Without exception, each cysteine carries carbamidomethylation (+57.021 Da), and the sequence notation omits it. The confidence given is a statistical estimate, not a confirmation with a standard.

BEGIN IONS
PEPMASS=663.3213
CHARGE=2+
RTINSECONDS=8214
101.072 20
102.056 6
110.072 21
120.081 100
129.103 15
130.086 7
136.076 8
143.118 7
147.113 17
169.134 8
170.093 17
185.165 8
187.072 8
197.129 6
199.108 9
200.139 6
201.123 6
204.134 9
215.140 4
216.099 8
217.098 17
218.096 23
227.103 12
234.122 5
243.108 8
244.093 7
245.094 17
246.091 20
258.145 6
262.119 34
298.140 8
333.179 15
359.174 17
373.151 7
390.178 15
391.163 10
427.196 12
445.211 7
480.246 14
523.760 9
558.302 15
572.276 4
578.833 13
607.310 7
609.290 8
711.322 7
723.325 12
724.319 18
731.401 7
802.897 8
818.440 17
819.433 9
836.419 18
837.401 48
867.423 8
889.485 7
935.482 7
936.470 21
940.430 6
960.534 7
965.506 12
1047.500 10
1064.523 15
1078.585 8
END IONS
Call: FNQVLDQ[+0.9840]FGEK
Probability: 99%
Formula: C60H88N14O20; Calculated mass: 1324.6299 Da; Precursor error: -1.4 ppm; Intensity explained: 50%; Backbone bonds with an ion: 8 of 10; From protein: 26S proteasome non-ATPase regulatory subunit 3 (PSMD3, O43242); Neutral mass: 1324.628 Da; Order not shown by the fragments: F1-N2, G9-E10
Identified fragments: 120.081 (imm(F)), 837.401 (y7), 262.119 (b2), 936.470 (y8), 101.072 (imm(Q)), 724.319 (y6), 245.094 (b2-NH3), 147.113 (y1), 333.179 (y3), 390.178 (b3), 129.103 (y1-H2O), 1064.523 (y9), 480.246 (y4), 1047.500 (y9-NH3), 523.760 (y9-H2O^2), 187.072 (int(GE)), 243.108 (int(NQ)), 609.290 (y5), 130.086 (y1-NH3), 373.151 (b3-NH3), 102.056 (imm(E)), 258.145 (y2-H2O), 234.122 (a2)

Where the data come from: Origin (species): Homo sapiens. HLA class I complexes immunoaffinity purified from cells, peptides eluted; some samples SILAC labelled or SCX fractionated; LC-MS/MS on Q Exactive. Sample conditions: material: cells; extract: HLA class I bound peptides (immunoprecipitation); fraction: SCX fraction 1. Spectra were acquired by HCD fragmentation.